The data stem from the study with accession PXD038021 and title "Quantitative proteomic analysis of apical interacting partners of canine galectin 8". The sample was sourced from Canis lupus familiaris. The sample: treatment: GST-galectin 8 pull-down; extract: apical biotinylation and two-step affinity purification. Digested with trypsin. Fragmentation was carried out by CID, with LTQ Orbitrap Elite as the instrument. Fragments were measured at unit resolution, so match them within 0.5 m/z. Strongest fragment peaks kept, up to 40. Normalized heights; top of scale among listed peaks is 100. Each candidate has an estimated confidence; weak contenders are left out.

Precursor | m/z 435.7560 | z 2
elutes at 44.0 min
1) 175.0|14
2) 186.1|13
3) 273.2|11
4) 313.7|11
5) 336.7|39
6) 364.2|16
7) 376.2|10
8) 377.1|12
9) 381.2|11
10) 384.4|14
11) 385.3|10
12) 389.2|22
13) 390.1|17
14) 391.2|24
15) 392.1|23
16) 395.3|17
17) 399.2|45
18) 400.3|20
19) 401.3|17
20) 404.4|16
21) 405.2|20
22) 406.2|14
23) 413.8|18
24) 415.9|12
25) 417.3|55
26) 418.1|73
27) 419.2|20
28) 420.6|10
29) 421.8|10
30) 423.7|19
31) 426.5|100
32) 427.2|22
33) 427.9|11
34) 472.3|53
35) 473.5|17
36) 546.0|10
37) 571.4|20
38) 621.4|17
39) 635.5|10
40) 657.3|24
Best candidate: LADVLSPR (speculative)
Interpreted peaks:
m/z 175.0: y1
m/z 472.3: y4
m/z 571.4: y5
m/z 399.2: b4
m/z 381.2: b4-H2O
m/z 426.5: precursor-H2O²⁺
m/z 473.5: y4 13C